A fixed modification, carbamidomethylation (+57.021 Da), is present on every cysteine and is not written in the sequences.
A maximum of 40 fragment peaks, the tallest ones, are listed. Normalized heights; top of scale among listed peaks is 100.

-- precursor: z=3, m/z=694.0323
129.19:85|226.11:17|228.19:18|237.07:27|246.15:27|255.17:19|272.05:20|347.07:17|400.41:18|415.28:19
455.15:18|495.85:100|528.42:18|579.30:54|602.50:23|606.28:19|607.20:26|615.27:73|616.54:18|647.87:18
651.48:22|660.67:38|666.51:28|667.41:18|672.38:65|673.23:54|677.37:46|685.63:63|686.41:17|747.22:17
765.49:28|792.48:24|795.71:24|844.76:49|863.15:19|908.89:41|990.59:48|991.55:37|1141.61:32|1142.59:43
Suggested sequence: TYKVDANIGQPQVAYREK (90%)
Modified residues: none
Elemental formula: C92H146N26O29
Theoretical neutral mass: 2079.0749 Da
Cleavages seen: 8 of 17
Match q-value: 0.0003
Protein: Elongation factor G (fusA, A9W4P8)
Position in protein: 468-485
Protein's organism: Methylorubrum extorquens
Measured neutral mass: 2079.075 Da
Stretches of unproven order: V4-N7, I8-Q10, P11-Q12, A14-R16, E17-K18
Ion assignments:
129.19:85 y1-H2O|226.11:17 ?|228.19:18 ?|237.07:27 ?|246.15:27 ?|255.17:19 ?|272.05:20 ?|347.07:17 ?|400.41:18 ?|415.28:19 y3-NH3
455.15:18 ?|495.85:100 y8++|528.42:18 ?|579.30:54 ?|602.50:23 b16+++|606.28:19 y16+++|607.20:26 ?|615.27:73 ?|616.54:18 ?|647.87:18 ?
651.48:22 ?|660.67:38 y17+++|666.51:28 y5|667.41:18 ?|672.38:65 ?|673.23:54 ?|677.37:46 ?|685.63:63 ?|686.41:17 ?|747.22:17 ?
765.49:28 y6|792.48:24 b7|795.71:24 ?|844.76:49 y15++|863.15:19 ?|908.89:41 y16++|990.59:48 y8|991.55:37 y8 13C|1141.61:32 ?|1142.59:43 ?

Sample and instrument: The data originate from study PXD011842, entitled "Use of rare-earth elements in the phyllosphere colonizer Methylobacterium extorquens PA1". The sample comes from Methylorubrum extorquens PA1. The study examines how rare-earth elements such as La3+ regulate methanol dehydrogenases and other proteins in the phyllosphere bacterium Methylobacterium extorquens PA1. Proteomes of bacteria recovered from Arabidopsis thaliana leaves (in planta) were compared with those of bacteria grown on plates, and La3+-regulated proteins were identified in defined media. The sample: strain: PA1; material: bacterial cells. Enzymatic digestion was performed using trypsin. The measurements used Orbitrap Fusion as the mass spectrometer and HCD for fragmentation. Fragments were measured at unit resolution, so match them within 0.5 m/z.